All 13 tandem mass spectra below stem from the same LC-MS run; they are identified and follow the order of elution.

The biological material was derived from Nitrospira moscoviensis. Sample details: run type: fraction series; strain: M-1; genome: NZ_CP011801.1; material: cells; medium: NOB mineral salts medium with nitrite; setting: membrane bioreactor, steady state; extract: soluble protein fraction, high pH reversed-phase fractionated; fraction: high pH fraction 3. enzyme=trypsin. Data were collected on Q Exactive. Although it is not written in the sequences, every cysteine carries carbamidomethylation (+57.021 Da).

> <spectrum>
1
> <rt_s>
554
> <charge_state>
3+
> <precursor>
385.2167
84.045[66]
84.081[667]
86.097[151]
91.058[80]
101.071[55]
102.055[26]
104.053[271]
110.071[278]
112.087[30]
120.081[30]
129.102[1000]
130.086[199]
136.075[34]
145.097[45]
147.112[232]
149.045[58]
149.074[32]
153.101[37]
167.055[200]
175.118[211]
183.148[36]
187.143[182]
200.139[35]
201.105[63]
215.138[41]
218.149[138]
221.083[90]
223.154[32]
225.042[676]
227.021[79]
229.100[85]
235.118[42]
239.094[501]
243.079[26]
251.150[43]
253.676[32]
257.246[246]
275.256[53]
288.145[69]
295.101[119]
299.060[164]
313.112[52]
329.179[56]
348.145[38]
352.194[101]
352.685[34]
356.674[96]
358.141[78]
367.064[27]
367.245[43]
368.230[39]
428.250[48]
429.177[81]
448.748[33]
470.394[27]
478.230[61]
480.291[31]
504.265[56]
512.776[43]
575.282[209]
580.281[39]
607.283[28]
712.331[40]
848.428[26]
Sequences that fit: {"VKTLHPMEAK": "99%"}
Modifications: none
Source protein: Tyrosine--tRNA ligase (tyrS, A0A0K2GCB0)
Location: 275-284
Ion assignments: 129.102 y1-H2O | 84.081 K-NH3 immonium | 110.071 H immonium | 104.053 M immonium | 147.112 y1 | 575.282 y5 | 130.086 y1-NH3 | 86.097 L/I immonium | 218.149 y2 | 352.194 y9+++ | 356.674 y6++ | 429.177 PMEA internal | 358.141 PME internal | 288.145 y5++ | 84.045 E-H2O immonium | 478.230 y4 | 329.179 y3-H2O | 504.265 b9++ | 200.139 y2-H2O | 480.291 KTLH internal | 102.055 E immonium

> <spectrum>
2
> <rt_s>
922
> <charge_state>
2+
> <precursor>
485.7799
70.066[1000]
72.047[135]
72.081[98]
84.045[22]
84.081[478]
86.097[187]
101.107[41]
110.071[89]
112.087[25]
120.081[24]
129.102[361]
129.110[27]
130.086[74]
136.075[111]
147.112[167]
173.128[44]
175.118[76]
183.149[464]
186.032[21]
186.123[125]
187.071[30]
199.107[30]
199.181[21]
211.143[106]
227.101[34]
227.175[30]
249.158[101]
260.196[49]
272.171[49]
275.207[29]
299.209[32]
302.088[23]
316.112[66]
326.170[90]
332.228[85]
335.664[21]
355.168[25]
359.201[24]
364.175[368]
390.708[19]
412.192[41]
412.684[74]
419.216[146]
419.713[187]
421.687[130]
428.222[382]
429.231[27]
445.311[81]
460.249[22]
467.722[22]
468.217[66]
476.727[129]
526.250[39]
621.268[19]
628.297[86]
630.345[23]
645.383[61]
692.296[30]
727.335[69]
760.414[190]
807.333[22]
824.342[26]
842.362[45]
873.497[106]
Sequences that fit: {"PLDAELGKK": "99%"}
Modifications: none
Source protein: Uncharacterized protein (NITMOv2_1415, A0A0K2GB78)
Location: 2-10
Ion assignments: 70.066 P immonium | 84.081 K-NH3 immonium | 183.149 a2 | 129.102 y1-H2O | 760.414 y7 | 86.097 L/I immonium | 147.112 y1 | 211.143 b2 | 873.497 y8 | 326.170 b3 | 332.228 y3 | 445.311 y4 | 130.086 y1-NH3 | 316.112 DAE internal | 645.383 y6 | 101.107 K immonium | 526.250 b5 | 299.209 LGK internal | 275.207 y2 | 84.045 E-H2O immonium

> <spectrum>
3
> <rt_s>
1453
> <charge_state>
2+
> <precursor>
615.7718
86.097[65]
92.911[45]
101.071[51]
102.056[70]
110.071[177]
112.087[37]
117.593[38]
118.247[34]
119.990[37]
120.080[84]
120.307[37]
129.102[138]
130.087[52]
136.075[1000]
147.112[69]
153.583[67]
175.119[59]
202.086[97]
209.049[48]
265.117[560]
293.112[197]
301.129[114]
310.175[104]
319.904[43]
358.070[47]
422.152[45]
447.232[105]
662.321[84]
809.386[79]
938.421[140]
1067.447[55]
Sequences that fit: {"YEEFSQHYK": "99%"}
Modifications: none
Source protein: Aminopeptidase (NITMOv2_0271, A0A0K2G701)
Location: 753-761
Ion assignments: 136.075 Y immonium | 265.117 a2 | 293.112 b2 | 110.071 H immonium | 938.421 y7 | 129.102 y1-H2O | 301.129 HY internal | 447.232 y3 | 310.175 y2 | 120.080 F immonium | 662.321 y5 | 809.386 y6 | 102.056 E immonium | 147.112 y1 | 130.087 y1-NH3 | 101.071 Q immonium | 422.152 b3

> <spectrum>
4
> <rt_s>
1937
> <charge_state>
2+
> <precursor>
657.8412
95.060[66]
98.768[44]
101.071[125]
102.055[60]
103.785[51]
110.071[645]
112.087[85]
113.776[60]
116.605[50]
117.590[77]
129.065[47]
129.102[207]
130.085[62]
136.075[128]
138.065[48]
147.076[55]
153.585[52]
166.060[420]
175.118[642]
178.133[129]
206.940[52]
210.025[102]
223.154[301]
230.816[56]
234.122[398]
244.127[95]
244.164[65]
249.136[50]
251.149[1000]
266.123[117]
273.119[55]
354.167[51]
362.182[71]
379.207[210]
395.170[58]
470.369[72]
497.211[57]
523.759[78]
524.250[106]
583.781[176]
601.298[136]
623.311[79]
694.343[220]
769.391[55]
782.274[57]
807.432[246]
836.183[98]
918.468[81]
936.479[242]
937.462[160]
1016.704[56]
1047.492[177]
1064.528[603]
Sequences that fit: {"LHQELAVYADR": "99%"}
Modifications: none
Source protein: Stress-induced protein (NITMOv2_2080, A0A0K2GD28)
Location: 203-213
Ion assignments: 251.149 b2 | 110.071 H immonium | 175.118 y1 | 1064.528 y9 | 223.154 a2 | 807.432 y7 | 936.479 y8 | 694.343 y6 | 379.207 b3 | 601.298 y10++ | 136.075 Y immonium | 101.071 Q immonium | 266.123 HQ internal | 112.087 R-NH3 immonium | 918.468 y8-H2O | 623.311 y5 | 523.759 y9-H2O++ | 362.182 b3-NH3 | 102.055 E immonium | 273.119 y2-NH3

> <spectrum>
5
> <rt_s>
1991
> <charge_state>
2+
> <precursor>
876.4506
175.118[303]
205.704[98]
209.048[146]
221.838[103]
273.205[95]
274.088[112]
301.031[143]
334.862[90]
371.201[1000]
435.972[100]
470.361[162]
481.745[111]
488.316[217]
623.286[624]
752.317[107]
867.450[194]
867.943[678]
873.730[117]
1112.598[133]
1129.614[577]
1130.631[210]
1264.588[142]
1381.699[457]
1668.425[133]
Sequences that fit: {"RVDHDQPLSSEVLTR": "90%"}
Modifications: none
Source protein: Putative Deoxyhypusine synthase (NITMOv2_4302, A0A0K2GII3)
Location: 154-168
Ion assignments: 371.201 b3 | 867.943 parent-NH3++ | 623.286 b5 | 1129.614 y10 | 1381.699 y12 | 175.118 y1 | 488.316 y4 | 867.450 parent-H2O++ | 1264.588 b11 | 1112.598 y10-NH3

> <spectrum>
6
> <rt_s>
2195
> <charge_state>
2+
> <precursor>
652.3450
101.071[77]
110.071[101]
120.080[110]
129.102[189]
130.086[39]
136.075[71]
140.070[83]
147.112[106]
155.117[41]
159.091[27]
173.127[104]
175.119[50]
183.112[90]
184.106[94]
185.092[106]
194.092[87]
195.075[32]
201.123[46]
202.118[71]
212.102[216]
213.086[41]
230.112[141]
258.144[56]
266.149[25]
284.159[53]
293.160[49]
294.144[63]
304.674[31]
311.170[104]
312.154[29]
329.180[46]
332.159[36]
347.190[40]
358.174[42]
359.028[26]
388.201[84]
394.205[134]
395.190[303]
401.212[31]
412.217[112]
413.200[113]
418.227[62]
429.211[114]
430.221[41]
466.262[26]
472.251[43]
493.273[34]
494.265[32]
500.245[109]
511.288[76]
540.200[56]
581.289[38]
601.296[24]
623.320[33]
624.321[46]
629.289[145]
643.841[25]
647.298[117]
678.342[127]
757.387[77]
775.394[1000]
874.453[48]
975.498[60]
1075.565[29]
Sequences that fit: {"QTVTVPPYAAEK": "99%"}
Modifications: none
Source protein: Lipoprotein (NITMOv2_0841, A0A0K2G8H7)
Location: 93-104
Ion assignments: 775.394 y7 | 212.102 b2-H2O | 129.102 y1-H2O | 629.289 PPYAAE internal | 230.112 b2 | 678.342 y6 | 429.211 PPYA internal | 413.200 b4-NH3 | 412.217 b4-H2O | 500.245 PPYAA internal | 147.112 y1 | 173.127 TV-CO internal | 311.170 b3-H2O | 183.112 TV-H2O internal | 388.201 y7++ | 101.071 a1 | 757.387 y7-H2O | 511.288 b5-H2O | 202.118 a2 | 136.075 Y immonium | 418.227 y4 | 258.144 y2-H2O | 874.453 y8 | 201.123 TV internal | 329.180 b3 | 358.174 PPY internal | 213.086 b2-NH3 | 347.190 y3 | 130.086 y1-NH3 | 581.289 y5 | 332.159 PYA internal | 312.154 b3-NH3

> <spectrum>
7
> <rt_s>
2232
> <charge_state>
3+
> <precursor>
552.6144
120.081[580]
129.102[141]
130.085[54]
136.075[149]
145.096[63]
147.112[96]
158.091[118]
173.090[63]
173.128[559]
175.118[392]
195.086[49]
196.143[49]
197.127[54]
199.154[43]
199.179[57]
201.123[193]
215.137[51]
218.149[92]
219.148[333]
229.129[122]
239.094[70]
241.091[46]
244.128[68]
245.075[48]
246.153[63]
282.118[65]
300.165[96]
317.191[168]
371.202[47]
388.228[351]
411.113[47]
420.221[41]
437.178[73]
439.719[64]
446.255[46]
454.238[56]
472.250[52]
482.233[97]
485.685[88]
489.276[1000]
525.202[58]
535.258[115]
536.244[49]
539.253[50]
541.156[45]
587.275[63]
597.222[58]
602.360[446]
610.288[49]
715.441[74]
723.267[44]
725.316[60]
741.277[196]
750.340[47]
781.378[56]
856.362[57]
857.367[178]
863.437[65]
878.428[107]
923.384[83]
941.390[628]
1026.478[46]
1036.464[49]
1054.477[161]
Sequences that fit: {"TVSGHGADTDIITAAAR": "99%"}
Modifications: none
Source protein: 2-isopropylmalate synthase (leuA, A0A0K2G8K3)
Location: 473-489
Ion assignments: 489.276 y5 | 941.390 b10 | 173.128 a2 | 602.360 y6 | 175.118 y1 | 388.228 y4 | 201.123 b2 | 317.191 y3 | 1054.477 b11 | 229.129 y2-NH3 | 158.091 y1-NH3 | 482.233 b5 | 300.165 y3-NH3 | 923.384 b10-H2O | 715.441 y7 | 244.128 VSG internal | 282.118 SGH internal | 145.096 TA-CO internal | 173.090 TA internal | 246.153 y2 | 725.316 b8 | 454.238 a5 | 197.127 IT-H2O internal | 472.250 y5-NH3 | 215.137 IT internal | 539.253 b6 | 610.288 b7 | 195.086 GH internal | 1036.464 b11-H2O | 371.202 y4-NH3 | 1026.478 a11

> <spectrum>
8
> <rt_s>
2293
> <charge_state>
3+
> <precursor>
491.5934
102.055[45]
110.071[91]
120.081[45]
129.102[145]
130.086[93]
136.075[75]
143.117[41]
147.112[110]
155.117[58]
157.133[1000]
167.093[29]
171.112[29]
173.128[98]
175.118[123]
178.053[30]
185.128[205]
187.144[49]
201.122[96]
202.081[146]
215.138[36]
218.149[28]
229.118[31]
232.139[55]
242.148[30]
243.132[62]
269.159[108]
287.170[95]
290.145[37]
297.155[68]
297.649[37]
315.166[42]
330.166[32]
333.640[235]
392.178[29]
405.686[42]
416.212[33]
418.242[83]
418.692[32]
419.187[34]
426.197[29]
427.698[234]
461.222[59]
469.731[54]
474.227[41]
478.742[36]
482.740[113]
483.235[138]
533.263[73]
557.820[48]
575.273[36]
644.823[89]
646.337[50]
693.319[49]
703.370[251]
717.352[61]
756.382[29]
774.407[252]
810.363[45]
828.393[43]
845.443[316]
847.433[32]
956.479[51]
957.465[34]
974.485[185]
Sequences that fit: {"ALGGSLEAAGIDRDK": "99%"}
Modifications: none
Source protein: Putative Universal stress protein UspA (Modular protein) (NITMOv2_0498, A0A0K2G7V8)
Location: 403-417
Ion assignments: 157.133 a2 | 845.443 y8 | 774.407 y7 | 703.370 y6 | 185.128 b2 | 974.485 y9 | 202.081 GGS internal | 129.102 y1-H2O | 147.112 y1 | 173.128 SL-CO internal | 201.122 SL internal | 130.086 y1-NH3 | 644.823 y13++ | 418.242 y3 | 533.263 y4 | 243.132 LE internal | 956.479 y9-H2O | 102.055 E immonium | 315.166 y5-NH3++ | 143.117 LG-CO internal | 478.742 y9-H2O++ | 215.138 LE-CO internal | 957.465 y9-NH3 | 330.166 SLE internal | 229.118 ID internal | 242.148 b3 | 171.112 LG internal

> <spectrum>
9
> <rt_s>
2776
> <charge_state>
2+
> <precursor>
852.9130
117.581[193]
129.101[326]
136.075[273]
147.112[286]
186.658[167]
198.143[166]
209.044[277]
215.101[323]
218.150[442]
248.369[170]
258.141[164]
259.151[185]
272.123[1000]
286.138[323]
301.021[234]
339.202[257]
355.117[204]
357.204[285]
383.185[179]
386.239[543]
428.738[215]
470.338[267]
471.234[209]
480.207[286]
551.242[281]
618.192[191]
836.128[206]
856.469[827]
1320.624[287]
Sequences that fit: {"VDGIYDADPMKNPAAK": "90%"}
Modifications: none
Source protein: Uridylate kinase (pyrH, A0A0K2GB29)
Location: 164-179
Ion assignments: 272.123 b3 | 856.469 y8 | 386.239 y4 | 218.150 y2 | 129.101 y1-H2O | 286.138 DGI internal | 215.101 b2 | 1320.624 y12 | 147.112 y1 | 136.075 Y immonium | 428.738 y8++ | 471.234 PMKN internal

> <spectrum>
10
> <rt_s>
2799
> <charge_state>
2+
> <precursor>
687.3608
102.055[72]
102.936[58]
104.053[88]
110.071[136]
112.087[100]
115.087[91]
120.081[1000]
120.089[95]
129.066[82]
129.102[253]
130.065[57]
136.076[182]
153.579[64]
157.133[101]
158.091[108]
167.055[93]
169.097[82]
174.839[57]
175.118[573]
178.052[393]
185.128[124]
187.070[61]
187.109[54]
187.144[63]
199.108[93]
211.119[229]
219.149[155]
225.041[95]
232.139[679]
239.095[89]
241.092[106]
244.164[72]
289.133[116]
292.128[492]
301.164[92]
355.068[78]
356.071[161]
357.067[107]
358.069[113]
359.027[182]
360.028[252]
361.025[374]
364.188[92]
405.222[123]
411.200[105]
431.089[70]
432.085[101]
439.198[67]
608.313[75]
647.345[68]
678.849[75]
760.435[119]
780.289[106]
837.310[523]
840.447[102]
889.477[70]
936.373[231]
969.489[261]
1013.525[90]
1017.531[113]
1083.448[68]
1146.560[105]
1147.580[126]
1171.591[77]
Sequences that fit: {"AREQELLEVMR": "99%"}
Modifications: none
Source protein: diguanylate cyclase (NITMOv2_1123, A0A0K2G9L9)
Location: 137-147
Ion assignments: 175.118 y1 | 969.489 b8 | 211.119 b2-NH3 | 405.222 y3 | 760.435 y6 | 289.133 y2-NH3 | 1017.531 y8 | 158.091 y1-NH3 | 1146.560 y9 | 840.447 b7 | 112.087 R-NH3 immonium | 364.188 b6++ | 104.053 M immonium | 678.849 parent-NH3++ | 102.055 E immonium | 889.477 y7 | 647.345 y5

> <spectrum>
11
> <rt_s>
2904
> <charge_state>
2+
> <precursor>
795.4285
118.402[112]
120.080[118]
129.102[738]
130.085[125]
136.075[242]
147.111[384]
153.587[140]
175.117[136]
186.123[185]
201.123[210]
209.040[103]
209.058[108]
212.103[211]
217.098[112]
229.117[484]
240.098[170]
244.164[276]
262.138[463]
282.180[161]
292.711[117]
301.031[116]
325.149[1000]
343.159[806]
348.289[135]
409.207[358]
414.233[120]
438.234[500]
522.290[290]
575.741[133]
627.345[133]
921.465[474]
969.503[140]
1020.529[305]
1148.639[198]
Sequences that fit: {"VENVKVGDQVLFDK": "99%"}
Modifications: none
Source protein: Co-chaperonin GroES (groS, A0A0K2GAU8)
Location: 59-72
Ion assignments: 325.149 b3-H2O | 343.159 b3 | 129.102 y1-H2O | 229.117 b2 | 921.465 y8 | 262.138 y2 | 147.111 y1 | 409.207 y3 | 1020.529 y9 | 522.290 y4 | 201.123 a2 | 1148.639 y10 | 969.503 b9 | 130.085 y1-NH3 | 120.080 F immonium

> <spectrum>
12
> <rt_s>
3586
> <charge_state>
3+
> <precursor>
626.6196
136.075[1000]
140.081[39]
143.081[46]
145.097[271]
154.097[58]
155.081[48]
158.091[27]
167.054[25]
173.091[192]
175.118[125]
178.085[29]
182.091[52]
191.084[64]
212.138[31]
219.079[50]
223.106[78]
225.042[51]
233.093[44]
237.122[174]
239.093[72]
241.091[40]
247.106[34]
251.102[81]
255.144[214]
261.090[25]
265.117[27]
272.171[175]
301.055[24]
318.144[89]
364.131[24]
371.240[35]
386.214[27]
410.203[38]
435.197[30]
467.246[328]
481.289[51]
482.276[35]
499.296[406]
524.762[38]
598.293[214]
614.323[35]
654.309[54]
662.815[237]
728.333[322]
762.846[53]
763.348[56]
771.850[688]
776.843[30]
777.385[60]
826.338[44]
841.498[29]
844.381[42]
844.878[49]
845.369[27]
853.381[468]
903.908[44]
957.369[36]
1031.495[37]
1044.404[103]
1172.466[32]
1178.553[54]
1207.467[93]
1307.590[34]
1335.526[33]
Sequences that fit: {"ATYSMEFDRYDQVPR": "99%"}
Modifications: none
Source protein: Elongation factor G (fusA, A0A0K2G9I2)
Location: 666-680
Ion assignments: 136.075 Y immonium | 771.850 y12++ | 853.381 y13++ | 499.296 y4 | 467.246 y7++ | 728.333 y11++ | 145.097 a2 | 662.815 y10++ | 255.144 y2-NH3 | 598.293 y9++ | 173.091 b2 | 272.171 y2 | 237.122 TY-CO internal | 175.118 y1 | 318.144 b3-H2O | 251.102 YS internal | 223.106 YS-CO internal | 191.084 SM-CO internal | 777.385 y6 | 763.348 y12-H2O++ isotope | 1178.553 y9-NH3 | 762.846 y12-H2O++ | 481.289 y4-H2O | 219.079 SM internal | 844.878 y13-H2O++ isotope | 155.081 b2-H2O | 233.093 ME-CO internal | 903.908 y14++ | 844.381 y13-H2O++ | 524.762 y8++ | 1031.495 y8-NH3 | 371.240 y3 | 614.323 y5 | 247.106 TY-H2O internal | 1307.590 y10-NH3 | 435.197 DRY internal | 158.091 y1-NH3 | 265.117 TY internal | 261.090 ME internal

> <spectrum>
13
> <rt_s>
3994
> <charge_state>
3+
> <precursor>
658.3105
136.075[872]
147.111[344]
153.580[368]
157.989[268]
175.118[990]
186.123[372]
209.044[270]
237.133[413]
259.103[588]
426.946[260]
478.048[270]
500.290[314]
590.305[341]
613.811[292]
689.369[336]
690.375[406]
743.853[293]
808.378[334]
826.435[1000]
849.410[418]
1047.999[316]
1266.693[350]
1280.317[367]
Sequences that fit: {"GSNVEEMTEAVHVACAIR": "90%"}
Modifications: only the fixed ones
Source protein: 4-carboxymuconolactone decarboxylase (NITMOv2_0039, A0A0K2G6C1)
Location: 73-90
Ion assignments: 826.435 y7 | 175.118 y1 | 259.103 b3 | 849.410 y15-NH3++ | 237.133 VH internal | 590.305 y5 | 689.369 y6 | 808.378 y14++ | 743.853 y13++ | 613.811 y11++